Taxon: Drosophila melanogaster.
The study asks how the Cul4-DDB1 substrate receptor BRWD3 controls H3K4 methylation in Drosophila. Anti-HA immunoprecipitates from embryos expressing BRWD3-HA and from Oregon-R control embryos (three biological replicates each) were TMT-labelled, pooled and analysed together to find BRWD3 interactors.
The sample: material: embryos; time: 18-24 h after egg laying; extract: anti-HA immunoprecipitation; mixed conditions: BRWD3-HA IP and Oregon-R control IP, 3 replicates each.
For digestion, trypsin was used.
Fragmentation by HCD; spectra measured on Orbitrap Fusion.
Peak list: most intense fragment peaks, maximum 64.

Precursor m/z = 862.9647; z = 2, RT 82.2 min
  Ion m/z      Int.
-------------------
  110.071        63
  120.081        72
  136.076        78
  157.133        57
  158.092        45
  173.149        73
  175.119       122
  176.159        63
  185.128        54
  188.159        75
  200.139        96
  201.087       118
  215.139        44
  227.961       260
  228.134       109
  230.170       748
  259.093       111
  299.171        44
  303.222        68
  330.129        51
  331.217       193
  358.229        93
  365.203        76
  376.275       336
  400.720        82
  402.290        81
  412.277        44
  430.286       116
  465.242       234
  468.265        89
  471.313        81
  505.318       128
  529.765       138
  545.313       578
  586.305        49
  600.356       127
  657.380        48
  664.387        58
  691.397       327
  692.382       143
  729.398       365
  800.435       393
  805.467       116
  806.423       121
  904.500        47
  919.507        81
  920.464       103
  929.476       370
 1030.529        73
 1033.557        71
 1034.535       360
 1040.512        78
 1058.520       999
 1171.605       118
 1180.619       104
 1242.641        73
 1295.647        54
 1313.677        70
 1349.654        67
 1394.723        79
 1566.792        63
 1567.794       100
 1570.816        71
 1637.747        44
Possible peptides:
  [TMT6plex]-TVDFLNDWEK[TMT6plex], 0.99
Mods: a TMT 6/10/11-plex tag on the N-terminus and a TMT 6/10/11-plex tag on K10
Formula: C74[13C]8H123N15[15N]2O23
Mass error: -2.2 ppm
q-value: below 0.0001
Observed mass: 1723.915 Da
Order not shown by the fragments: none
Ion assignments:
y1 +K[TMT6plex] 376.275
y2 +E 505.318
y3 +W 691.397
y4 +D 806.423
y5 +N 920.464
y6 +L 1033.557
y7 +F 1180.619
y8 +D 1295.647
y9 +V 1394.723
b1 +[TMT6plex]-T 331.217
b2 +V 430.286
b3 +D 545.313
b4 +F 692.382
b5 +L 805.467
b6 +N 919.507
b7 +D 1034.535
b9 +WE 1349.654
b2-H2O 412.277
a1 303.222
a2 402.290
a4 664.387
imm. F 120.081
cleaved tag 230.170